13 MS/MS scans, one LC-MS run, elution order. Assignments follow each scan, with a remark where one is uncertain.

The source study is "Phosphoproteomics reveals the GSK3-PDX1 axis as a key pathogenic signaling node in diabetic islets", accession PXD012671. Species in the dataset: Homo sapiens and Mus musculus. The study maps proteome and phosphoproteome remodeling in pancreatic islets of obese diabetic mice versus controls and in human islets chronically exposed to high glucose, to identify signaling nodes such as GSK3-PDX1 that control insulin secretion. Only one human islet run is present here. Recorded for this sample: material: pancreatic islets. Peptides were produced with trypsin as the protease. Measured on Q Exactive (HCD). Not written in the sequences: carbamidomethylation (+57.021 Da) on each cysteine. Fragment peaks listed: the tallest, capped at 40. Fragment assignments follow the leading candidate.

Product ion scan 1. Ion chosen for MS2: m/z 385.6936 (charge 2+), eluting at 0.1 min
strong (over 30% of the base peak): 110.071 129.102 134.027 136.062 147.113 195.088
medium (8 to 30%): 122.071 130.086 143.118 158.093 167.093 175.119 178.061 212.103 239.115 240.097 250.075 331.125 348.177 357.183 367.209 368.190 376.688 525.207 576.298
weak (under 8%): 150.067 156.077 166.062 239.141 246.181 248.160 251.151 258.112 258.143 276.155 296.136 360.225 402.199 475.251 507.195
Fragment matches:
147.113,y1
246.181,y2
360.225,y3
475.251,y4
576.298,y5
357.183,y6²⁺
195.088,b2
296.136,b3
525.207,b5
129.102,y1-H2O
130.086,y1-NH3
348.177,y6-H2O²⁺
507.195,b5-H2O
167.093,a2
376.688,precursor-H2O²⁺
331.125,TDN internal
110.071,imm. H
Best match: GHTDNVK
Posterior probability: 99%
Lower-ranked matches: n/a
Molecular formula: C31H51N11O12; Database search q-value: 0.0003

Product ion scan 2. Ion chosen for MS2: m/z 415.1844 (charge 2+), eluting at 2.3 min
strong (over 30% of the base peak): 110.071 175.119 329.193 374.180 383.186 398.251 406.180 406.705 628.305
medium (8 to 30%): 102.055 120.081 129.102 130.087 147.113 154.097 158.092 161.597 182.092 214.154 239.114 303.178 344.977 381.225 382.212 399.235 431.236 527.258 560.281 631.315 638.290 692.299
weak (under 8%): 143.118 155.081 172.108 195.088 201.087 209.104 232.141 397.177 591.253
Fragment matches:
175.119,y1
329.193,y3
591.253,y5
692.299,y6
239.114,b2
158.092,y1-NH3
527.258,y5-CH4SO
628.305,y6-CH4SO
383.186,precursor-CH4SO²⁺
406.180,precursor-H2O²⁺
110.071,imm. H
Best match: HTM[Oxidation]DGPR
Posterior probability: 99%
Lower-ranked matches: n/a
Molecular formula: C32H52N12O12S; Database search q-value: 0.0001

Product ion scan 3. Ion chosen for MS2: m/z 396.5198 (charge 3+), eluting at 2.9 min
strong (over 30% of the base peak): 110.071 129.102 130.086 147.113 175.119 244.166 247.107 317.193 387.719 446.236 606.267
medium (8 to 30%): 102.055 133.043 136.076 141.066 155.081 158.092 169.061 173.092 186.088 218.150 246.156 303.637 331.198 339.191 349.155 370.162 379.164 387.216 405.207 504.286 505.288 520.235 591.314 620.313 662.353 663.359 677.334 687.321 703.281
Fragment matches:
147.113,y1
405.207,y7²⁺
379.164,b3
129.102,y1-H2O
130.086,y1-NH3
102.055,imm. E
110.071,imm. H
136.076,imm. Y
Best match: QYSSHHTAEK
Posterior probability: 60%
Lower-ranked matches: n/a

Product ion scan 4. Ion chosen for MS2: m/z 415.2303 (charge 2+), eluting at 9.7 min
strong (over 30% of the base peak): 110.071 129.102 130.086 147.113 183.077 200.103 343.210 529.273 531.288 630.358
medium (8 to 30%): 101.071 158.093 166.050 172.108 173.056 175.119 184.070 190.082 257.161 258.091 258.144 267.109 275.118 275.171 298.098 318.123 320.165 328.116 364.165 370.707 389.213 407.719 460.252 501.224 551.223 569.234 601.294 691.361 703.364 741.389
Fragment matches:
147.113,y1
275.171,y2
389.213,y3
460.252,y4
531.288,y5
630.358,y6
200.103,b2
129.102,y1-H2O
130.086,y1-NH3
257.161,y2-H2O
258.144,y2-NH3
741.389,y7-NH3
183.077,b2-NH3
172.108,a2
101.071,imm. Q
Best match: AQVAANQK
Posterior probability: 99%
Lower-ranked matches: n/a
Molecular formula: C34H60N12O12; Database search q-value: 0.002

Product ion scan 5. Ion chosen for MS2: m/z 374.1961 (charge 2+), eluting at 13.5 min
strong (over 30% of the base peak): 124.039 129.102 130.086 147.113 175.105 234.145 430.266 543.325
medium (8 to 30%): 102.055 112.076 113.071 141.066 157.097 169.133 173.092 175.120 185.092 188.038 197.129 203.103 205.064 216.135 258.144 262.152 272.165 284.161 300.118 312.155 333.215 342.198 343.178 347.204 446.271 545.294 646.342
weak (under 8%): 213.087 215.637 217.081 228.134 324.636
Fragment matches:
147.113,y1
234.145,y2
333.215,y3
430.266,y4
215.637,y4²⁺
545.294,y5
646.342,y6
203.103,b2
129.102,y1-H2O
130.086,y1-NH3
216.135,y2-H2O
185.092,b2-H2O
300.118,b3-H2O
169.133,PV-CO internal
197.129,PV internal
213.087,DP internal
217.081,TD internal
284.161,PVS internal
312.155,DPV internal
Best match: TTDPVSK
Posterior probability: 90%
Lower-ranked matches: n/a
Molecular formula: C31H54N8O13; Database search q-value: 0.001

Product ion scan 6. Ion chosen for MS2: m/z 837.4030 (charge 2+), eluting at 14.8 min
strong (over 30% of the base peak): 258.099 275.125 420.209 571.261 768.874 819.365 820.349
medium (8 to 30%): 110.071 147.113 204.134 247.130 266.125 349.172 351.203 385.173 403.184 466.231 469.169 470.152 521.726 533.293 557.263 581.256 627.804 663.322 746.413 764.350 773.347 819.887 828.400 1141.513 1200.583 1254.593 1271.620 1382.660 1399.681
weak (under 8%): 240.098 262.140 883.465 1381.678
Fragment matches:
147.113,y1
262.140,y2
349.172,y3
420.209,y4
533.293,y5
883.465,y8
1200.583,y11
1271.620,y12
1399.681,y13
768.874,y14²⁺
275.125,b2
403.184,b3
521.726,b9²⁺
1141.513,b10
571.261,b10²⁺
1254.593,b11
627.804,b11²⁺
663.322,b12²⁺
764.350,b14²⁺
1381.678,y13-H2O
1382.660,y13-NH3
385.173,b3-H2O
247.130,a2
828.400,precursor-H2O²⁺
266.125,HQ internal
110.071,imm. H
Best match: HHQASETHNVIASDK
Posterior probability: 99%
Lower-ranked matches: n/a
Molecular formula: C69H108N24O25; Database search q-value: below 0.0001

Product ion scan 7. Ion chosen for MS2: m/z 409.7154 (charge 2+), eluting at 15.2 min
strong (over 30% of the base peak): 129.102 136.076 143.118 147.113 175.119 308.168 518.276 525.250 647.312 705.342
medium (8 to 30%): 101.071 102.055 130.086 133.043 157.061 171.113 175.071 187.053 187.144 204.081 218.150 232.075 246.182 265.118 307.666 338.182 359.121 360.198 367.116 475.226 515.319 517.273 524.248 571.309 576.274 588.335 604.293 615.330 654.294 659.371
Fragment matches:
147.113,y1
246.182,y2
604.293,y5
705.342,y6
129.102,y1-H2O
130.086,y1-NH3
187.144,a2
102.055,imm. E
Best match: LTNEDVK
Posterior probability: 85%
Lower-ranked matches: n/a
Molecular formula: C34H59N9O14; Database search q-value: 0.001

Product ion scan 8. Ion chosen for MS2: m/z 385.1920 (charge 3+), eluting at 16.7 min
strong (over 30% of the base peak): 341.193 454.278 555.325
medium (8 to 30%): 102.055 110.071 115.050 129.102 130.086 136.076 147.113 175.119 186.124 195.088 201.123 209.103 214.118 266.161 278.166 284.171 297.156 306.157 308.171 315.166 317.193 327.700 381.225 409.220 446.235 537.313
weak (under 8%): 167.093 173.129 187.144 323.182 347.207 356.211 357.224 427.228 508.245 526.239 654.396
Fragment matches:
175.119,y1
317.193,y3
446.235,y4
209.103,b2
308.171,b3
102.055,imm. E
110.071,imm. H
Best match: AHVEAAEEAAR
Posterior probability: 90%
Lower-ranked matches: n/a
Molecular formula: C47H76N16O18; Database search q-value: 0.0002

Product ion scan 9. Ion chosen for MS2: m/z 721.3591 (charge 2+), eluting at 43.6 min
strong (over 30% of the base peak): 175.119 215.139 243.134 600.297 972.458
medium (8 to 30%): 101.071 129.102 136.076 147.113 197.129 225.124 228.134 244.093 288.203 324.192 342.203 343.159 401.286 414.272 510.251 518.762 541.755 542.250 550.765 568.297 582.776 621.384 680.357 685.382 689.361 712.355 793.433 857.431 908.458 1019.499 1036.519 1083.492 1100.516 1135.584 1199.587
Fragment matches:
175.119,y1
288.203,y2
401.286,y3
685.382,y5
857.431,y7
972.458,y8
1100.516,y9
550.765,y9²⁺
1199.587,y10
600.297,y10²⁺
243.134,b2
342.203,b3
621.384,y5-CH4SO
793.433,y7-CH4SO
908.458,y8-CH4SO
1036.519,y9-CH4SO
1083.492,y9-NH3
518.762,y9-CH4SO²⁺
541.755,y9-H2O²⁺
542.250,y9-NH3²⁺
1135.584,y10-CH4SO
568.297,y10-CH4SO²⁺
225.124,b2-H2O
324.192,b3-H2O
215.139,a2
689.361,precursor-CH4SO²⁺
712.355,precursor-H2O²⁺
228.134,VQ internal
244.093,QD internal
343.159,VQD internal
101.071,imm. Q
Best match: EIVQDGDHM[Oxidation]IIR
Posterior probability: 99%
Lower-ranked matches: n/a
Molecular formula: C60H100N18O21S; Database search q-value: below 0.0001

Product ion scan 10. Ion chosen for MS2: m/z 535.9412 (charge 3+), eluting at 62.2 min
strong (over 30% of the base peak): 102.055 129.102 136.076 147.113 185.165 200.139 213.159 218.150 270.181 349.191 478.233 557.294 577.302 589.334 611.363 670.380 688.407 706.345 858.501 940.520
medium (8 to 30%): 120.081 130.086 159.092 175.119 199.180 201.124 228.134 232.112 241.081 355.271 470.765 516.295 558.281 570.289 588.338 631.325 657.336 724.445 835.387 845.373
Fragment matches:
147.113,y1
218.150,y2
349.191,y3
478.233,y4
577.302,y5
706.345,y6
835.387,y7
557.294,b5
670.380,b6
129.102,y1-H2O
130.086,y1-NH3
200.139,y2-H2O
201.124,y2-NH3
102.055,imm. E
Best match: KLEGELTEEVEMAK
Posterior probability: 99%
Lower-ranked matches: n/a
Molecular formula: C68H116N16O26S; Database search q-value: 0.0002
Apparently also in the isolation window: KPTDGASSSNCVTDISHLVR/4 at m/z 536.77, with y1 175.119, b6 570.289, y5 611.363, y6 724.445, y8 940.520

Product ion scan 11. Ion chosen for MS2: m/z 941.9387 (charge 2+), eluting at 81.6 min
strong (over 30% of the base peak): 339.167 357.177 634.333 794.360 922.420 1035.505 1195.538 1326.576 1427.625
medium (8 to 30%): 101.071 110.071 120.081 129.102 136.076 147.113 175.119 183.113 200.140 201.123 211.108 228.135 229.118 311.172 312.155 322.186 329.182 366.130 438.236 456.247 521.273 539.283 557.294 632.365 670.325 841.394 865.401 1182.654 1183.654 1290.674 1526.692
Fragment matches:
175.119,y1
322.186,y2
634.333,y5
794.360,y6
865.401,y7
922.420,y8
1035.505,y9
1195.538,y10
1326.576,y11
1427.625,y12
1526.692,y13
229.118,b2
357.177,b3
456.247,b4
557.294,b5
211.108,b2-H2O
339.167,b3-H2O
438.236,b4-H2O
539.283,b5-H2O
670.325,b6-H2O
201.123,a2
329.182,a3
200.140,VQ-CO internal
228.135,VQ internal
101.071,imm. Q
120.081,imm. F
Best match: EVQVTMCIGACPSQFR
Posterior probability: 99%
Lower-ranked matches: n/a
Molecular formula: C78H127N23O25S3; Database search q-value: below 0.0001

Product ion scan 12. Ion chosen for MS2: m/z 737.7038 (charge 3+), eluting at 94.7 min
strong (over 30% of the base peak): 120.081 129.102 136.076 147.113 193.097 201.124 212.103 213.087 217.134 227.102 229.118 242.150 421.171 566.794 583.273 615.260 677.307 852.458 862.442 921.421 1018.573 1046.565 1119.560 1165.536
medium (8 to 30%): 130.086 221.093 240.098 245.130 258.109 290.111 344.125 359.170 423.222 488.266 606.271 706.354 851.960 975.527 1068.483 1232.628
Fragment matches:
147.113,y1
606.271,y6
921.421,y9
1068.483,y10
1165.536,y11
583.273,y11²⁺
862.442,b7
975.527,b8
488.266,b8²⁺
1046.565,b9
129.102,y1-H2O
130.086,y1-NH3
1018.573,a9
120.081,imm. F
Best match: TREIFTNLAPFSEVSADGEK
Posterior probability: 90%
Lower-ranked matches: n/a
Molecular formula: C97H151N25O34; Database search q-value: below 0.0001

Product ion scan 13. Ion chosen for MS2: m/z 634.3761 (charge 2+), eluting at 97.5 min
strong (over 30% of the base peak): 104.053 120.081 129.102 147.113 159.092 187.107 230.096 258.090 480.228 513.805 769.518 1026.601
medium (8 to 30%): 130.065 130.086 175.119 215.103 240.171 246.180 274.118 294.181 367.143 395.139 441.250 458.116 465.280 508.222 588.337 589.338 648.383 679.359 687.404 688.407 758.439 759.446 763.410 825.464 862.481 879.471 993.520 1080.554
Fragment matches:
147.113,y1
769.518,y7
465.280,y8²⁺
1026.601,y9
513.805,y9²⁺
129.102,y1-H2O
130.086,y1-NH3
Best match: AGIPCPTVVLLK
Posterior probability: 90%
Lower-ranked matches: n/a
Molecular formula: C58H102N14O15S; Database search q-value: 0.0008